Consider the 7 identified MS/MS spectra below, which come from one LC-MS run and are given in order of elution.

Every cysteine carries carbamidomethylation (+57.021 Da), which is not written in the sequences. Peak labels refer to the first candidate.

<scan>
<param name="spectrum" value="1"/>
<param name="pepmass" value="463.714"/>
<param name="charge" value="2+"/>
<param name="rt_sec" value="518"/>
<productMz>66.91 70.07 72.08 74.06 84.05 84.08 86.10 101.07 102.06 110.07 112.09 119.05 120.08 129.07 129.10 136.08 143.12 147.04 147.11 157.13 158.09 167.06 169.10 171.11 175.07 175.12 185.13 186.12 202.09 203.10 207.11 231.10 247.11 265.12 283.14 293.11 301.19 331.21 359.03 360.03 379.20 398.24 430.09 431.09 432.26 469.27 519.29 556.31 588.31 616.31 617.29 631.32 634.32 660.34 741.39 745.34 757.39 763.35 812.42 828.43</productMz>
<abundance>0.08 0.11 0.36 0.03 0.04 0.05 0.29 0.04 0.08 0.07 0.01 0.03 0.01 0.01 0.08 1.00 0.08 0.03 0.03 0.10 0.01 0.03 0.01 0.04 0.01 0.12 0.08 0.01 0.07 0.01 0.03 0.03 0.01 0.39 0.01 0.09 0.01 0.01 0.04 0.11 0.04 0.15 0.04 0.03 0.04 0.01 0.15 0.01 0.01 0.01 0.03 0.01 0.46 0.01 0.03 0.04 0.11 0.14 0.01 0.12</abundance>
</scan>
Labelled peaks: 136.08 imm. Y, 634.32 y6, 265.12 a2, 72.08 imm. V, 519.29 y5, 763.35 y7, 175.12 y1, 293.11 b2, 102.06 imm. E, 432.26 y4, 745.34 y7-H2O, 84.05 imm. E-H2O, 617.29 y6-NH3, 74.06 imm. T, 158.09 y1-NH3, 331.21 y3, 112.09 imm. R-NH3, 616.31 y6-H2O
Candidate: YEDSTGVR
Chance of being right: 99%
Protein's organism: Myxococcus xanthus
Neutral mass: 925.413 Da

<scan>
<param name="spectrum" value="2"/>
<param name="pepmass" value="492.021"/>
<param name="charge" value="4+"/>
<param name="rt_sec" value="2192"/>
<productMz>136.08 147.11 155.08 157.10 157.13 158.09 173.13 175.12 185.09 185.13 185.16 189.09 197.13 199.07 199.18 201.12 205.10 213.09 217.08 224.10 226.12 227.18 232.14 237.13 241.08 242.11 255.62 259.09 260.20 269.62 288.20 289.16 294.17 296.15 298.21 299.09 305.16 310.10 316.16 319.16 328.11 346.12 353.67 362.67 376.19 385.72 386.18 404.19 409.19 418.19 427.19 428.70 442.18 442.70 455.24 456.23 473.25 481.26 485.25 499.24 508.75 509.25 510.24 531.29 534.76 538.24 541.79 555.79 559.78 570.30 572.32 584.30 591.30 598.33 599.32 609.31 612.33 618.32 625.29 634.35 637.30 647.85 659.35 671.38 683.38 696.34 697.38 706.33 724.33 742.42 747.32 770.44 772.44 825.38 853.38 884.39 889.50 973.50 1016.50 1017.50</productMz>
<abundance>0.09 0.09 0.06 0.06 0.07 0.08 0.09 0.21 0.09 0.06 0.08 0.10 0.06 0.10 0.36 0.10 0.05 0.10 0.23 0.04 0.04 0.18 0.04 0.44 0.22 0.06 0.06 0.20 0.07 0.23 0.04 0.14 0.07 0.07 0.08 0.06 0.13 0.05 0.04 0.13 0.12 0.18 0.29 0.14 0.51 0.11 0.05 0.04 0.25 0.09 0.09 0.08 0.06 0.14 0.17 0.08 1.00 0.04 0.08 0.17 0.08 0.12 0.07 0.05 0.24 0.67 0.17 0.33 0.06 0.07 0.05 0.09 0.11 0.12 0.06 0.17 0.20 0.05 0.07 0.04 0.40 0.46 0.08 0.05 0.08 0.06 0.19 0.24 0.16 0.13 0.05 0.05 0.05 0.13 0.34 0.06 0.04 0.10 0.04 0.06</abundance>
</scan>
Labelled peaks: 473.25 y5, 376.19 y4, 647.85 b11++, 237.13 y5++, 199.18 a2, 555.79 b9++, 175.12 y1, 612.33 b10++, 697.38 b12++, 227.18 b2, 455.24 y5-H2O, 289.16 y3, 742.42 y8, 973.50 b8, 158.09 y1-NH3, 298.21 b3, 242.11 internal PSG, 671.38 y7, 572.32 y6, 232.14 y2, 224.10 internal PSG-H2O
Candidate: LLALCHQHHIAVVPSGGR
Chance of being right: 99%
Protein's organism: Myxococcus xanthus
Neutral mass: 1964.055 Da

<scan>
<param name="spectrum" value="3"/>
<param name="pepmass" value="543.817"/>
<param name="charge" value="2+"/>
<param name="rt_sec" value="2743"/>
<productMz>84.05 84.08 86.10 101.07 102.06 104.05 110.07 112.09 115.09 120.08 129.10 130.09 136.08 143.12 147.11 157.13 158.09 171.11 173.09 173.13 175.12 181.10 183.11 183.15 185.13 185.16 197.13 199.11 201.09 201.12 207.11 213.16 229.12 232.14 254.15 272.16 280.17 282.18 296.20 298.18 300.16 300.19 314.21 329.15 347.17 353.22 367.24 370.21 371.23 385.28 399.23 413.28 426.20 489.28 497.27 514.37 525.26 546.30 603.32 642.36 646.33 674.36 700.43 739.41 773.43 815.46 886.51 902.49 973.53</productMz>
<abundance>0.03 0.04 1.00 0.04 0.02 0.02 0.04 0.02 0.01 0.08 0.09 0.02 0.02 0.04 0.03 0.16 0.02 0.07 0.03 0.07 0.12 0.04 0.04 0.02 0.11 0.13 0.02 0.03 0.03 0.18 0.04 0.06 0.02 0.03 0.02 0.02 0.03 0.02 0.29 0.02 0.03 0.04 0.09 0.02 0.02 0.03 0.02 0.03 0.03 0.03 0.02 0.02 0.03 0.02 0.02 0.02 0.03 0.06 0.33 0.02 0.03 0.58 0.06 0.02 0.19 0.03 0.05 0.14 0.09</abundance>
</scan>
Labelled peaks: 86.10 imm. L/I, 674.36 y8, 603.32 y7, 296.20 b3-H2O, 773.43 y9, 201.12 b2, 185.16 internal LV-CO, 175.12 y1, 973.53 y11, 314.21 b3, 173.13 a2, 171.11 internal VA, 213.16 internal LV, 546.30 y6, 886.51 y10, 300.19 internal SLV, 183.11 b2-H2O, 143.12 internal VA-CO, 385.28 a4, 371.23 internal SLVA, 489.28 y5, 282.18 internal SLV-H2O, 413.28 b4, 158.09 y1-NH3, 112.09 imm. R-NH3
Candidate: LSLVAGGGGLSR
Chance of being right: 99%
Protein's organism: Myxococcus xanthus
Neutral mass: 1085.619 Da

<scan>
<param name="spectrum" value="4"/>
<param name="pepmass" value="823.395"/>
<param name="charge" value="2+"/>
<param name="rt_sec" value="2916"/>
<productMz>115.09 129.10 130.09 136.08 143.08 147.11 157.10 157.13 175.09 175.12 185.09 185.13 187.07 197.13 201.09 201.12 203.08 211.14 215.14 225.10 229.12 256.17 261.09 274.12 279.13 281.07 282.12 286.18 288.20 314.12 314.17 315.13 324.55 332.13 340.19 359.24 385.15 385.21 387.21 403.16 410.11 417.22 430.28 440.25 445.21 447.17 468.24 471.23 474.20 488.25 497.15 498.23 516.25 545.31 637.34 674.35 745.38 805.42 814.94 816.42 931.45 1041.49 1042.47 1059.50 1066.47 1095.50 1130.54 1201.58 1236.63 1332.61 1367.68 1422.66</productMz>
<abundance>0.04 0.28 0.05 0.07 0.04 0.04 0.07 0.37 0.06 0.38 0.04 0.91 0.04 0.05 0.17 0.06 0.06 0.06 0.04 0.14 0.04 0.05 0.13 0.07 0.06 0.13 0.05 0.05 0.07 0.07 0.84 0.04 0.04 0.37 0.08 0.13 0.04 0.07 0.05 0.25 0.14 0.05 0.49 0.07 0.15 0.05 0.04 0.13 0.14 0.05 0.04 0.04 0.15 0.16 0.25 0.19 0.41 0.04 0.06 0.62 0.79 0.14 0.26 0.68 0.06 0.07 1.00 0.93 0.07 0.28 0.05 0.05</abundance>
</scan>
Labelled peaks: 1130.54 y11, 1201.58 y12, 185.13 b2, 314.17 b3, 931.45 y9, 1059.50 y10, 816.42 y8, 430.28 y4, 745.38 y7, 175.12 y1, 157.13 a2, 332.13 internal AEM, 1332.61 y13, 1042.47 y10-NH3, 403.16 internal AEMA, 674.35 y6, 201.09 internal AE, 545.31 y5, 445.21 b4, 516.25 b5, 1041.49 y10-H2O, 359.24 y3, 261.09 internal EM, 274.12 internal MAA, 314.12 internal AEM-H2O, 288.20 y2, 175.09 internal MA-CO, 203.08 internal MA, 488.25 a5, 286.18 a3, 417.22 a4, 256.17 internal AAL, 315.13 internal AQD, 143.08 internal AA, 498.23 b5-H2O, 187.07 internal DA, 115.09 internal AA-CO
Candidate: LAEMAAQDAAEDAALR
Chance of being right: 99%
Protein's organism: Myxococcus xanthus
Neutral mass: 1644.775 Da

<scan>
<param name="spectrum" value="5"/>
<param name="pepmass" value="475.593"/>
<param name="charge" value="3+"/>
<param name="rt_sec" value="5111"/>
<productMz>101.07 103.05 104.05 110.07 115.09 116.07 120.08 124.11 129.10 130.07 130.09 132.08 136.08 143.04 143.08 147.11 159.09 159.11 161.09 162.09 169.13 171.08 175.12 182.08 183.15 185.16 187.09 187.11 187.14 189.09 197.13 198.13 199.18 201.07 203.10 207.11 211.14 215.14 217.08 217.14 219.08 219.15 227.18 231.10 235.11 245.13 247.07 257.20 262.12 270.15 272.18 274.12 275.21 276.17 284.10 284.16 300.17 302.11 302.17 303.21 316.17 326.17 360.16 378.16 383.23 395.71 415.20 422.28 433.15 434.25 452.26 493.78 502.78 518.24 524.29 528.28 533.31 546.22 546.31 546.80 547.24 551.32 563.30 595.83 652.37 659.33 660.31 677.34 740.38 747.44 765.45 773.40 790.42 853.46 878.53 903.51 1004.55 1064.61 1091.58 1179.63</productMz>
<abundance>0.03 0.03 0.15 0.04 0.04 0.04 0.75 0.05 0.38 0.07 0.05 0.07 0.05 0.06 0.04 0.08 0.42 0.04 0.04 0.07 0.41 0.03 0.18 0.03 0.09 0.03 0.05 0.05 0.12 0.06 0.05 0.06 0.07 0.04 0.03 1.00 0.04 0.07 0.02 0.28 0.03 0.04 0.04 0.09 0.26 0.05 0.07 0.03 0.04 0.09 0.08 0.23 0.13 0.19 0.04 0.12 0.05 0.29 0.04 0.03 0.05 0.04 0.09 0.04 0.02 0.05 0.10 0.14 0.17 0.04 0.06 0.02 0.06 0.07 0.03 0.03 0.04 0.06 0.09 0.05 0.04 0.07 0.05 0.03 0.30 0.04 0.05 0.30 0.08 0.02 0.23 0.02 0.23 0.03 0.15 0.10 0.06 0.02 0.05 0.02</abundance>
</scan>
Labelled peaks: 207.11 a2, 120.08 imm. F, 677.34 y5, 235.11 b2, 790.42 y6, 175.12 y1, 104.05 imm. M, 284.16 internal STL-H2O, 903.51 y7, 502.78 y8++, 1004.55 y8, 452.26 y7++, 563.30 y4, 395.71 y6++, 1091.58 y9, 660.31 y5-NH3, 316.17 b3-H2O, 302.17 internal STL, 434.25 y3, 659.33 y5-H2O, 595.83 y10++, 303.21 y2, 493.78 y8-H2O++, 773.40 y6-NH3
Candidate: SFVSTLINEMKR
Chance of being right: 90%
Protein's organism: Myxococcus xanthus
Neutral mass: 1423.757 Da
Likely co-fragmented peptide: IMDWLITEFKK, charge 3, m/z 475.26; its peaks: 147.11 y1, 245.13 b2, 275.21 y2, 360.16 b3, 422.28 y3, 551.32 y4, 652.37 y5, 765.45 y6, 878.53 y7, 1064.61 y8, 1179.63 y9

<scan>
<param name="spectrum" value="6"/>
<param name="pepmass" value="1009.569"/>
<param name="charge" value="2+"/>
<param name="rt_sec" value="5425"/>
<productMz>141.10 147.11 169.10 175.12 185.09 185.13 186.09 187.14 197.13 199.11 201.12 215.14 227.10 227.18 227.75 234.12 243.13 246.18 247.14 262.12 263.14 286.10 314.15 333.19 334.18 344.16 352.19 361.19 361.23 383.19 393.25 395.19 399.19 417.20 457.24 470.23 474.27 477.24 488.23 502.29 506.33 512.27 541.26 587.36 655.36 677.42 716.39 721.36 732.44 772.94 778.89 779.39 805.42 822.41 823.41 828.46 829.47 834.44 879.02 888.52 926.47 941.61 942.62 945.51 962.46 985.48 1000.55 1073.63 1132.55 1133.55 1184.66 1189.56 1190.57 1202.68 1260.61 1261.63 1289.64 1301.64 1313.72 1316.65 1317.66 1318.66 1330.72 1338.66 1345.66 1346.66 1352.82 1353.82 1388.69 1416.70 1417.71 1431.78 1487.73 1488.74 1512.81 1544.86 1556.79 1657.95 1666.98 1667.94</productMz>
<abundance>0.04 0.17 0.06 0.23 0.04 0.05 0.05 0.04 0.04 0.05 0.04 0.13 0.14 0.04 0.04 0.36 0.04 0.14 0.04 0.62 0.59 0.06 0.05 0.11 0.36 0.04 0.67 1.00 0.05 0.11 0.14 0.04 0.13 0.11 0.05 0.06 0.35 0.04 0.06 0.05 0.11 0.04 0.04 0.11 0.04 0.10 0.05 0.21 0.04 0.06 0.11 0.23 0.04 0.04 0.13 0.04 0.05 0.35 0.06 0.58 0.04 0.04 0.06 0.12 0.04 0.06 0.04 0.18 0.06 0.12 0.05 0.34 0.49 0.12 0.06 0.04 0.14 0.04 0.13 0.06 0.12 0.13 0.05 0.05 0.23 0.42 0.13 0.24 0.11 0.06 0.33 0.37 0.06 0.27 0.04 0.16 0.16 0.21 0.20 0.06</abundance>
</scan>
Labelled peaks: 361.19 b3, 262.12 b2, 888.52 y8, 1431.78 y13, 234.12 a2, 474.27 b4, 1657.95 y15, 1073.63 y10, 147.11 y1, 1544.86 y14, 246.18 y2, 393.25 y3, 1313.72 y12-NH3, 1202.68 y11, 945.51 b8, 587.36 b5, 333.19 a3, 383.19 internal PGLD, 506.33 y4, 879.02 y16++, 772.94 y14++, 457.24 b4-NH3, 1184.66 y11-H2O, 829.47 y15++, 716.39 y13++, 344.16 b3-NH3, 1512.81 b14
Candidate: NFVLLTQEGKPGLDIFVK
Chance of being right: 99%
Protein's organism: Myxococcus xanthus
Neutral mass: 2017.123 Da

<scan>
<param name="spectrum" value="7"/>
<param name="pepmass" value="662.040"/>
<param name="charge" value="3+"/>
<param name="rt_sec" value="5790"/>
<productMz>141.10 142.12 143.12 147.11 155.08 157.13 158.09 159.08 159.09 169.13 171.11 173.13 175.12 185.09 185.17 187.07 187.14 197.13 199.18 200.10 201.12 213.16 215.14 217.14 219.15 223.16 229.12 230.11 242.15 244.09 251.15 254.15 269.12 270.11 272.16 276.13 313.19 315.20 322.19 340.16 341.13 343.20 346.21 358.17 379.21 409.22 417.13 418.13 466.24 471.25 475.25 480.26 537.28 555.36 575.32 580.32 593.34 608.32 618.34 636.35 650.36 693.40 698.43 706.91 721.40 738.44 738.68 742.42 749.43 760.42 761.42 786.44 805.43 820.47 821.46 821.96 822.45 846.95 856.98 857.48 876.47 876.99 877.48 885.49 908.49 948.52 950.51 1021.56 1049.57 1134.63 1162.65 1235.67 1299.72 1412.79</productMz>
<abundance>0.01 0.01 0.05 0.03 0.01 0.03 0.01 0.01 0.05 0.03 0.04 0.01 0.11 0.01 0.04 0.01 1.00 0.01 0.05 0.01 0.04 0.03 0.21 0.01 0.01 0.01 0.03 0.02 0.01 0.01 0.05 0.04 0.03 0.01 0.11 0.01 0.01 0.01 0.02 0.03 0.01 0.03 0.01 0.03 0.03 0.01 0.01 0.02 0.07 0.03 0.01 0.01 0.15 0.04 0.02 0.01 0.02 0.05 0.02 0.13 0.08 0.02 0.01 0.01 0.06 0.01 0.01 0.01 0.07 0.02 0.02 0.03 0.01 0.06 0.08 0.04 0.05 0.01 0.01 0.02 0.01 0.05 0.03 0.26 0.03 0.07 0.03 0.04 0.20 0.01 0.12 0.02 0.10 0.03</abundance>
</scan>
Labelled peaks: 187.14 a2, 885.49 y18++, 215.14 b2, 1049.57 y10, 537.28 y5, 636.35 y6, 1162.65 y11, 272.16 b3, 175.12 y1, 1299.72 y12, 821.46 y16++, 650.36 y12++, 466.24 y4, 749.43 y7, 948.52 y9, 820.47 y8, 251.15 internal LH, 143.12 internal LG-CO, 876.99 y18-NH3++, 822.45 b9, 254.15 b3-H2O, 171.11 internal LG, 185.17 internal LV-CO, 379.21 y3, 343.20 b4, 213.16 internal LV, 1412.79 y13, 618.34 b13++, 1235.67 b13, 322.19 y2, 230.11 internal TQ, 857.48 y17++ 13C, 876.47 y18-H2O++, 315.20 a4, 742.42 y14++, 197.13 b2-H2O, 158.09 y1-NH3, 242.15 internal LGA, 480.26 internal HLTQ, 409.22 internal SALH, 706.91 y13++, 159.08 internal AS, 856.98 y17++, 313.19 internal QAL, 223.16 internal LH-CO, 200.10 internal QA
Candidate: TLGAASALHLTQALVASGFR
Chance of being right: 99%
Protein's organism: Myxococcus xanthus
Neutral mass: 1983.098 Da

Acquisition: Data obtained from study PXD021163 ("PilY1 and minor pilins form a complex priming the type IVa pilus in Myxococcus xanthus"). Sample: Myxococcus xanthus DK 1622. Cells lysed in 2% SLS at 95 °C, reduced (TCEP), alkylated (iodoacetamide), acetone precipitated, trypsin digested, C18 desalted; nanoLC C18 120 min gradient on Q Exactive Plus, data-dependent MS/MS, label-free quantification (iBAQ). The sample: strain: DK1622 derivative. Proteins were subjected to digestion with trypsin.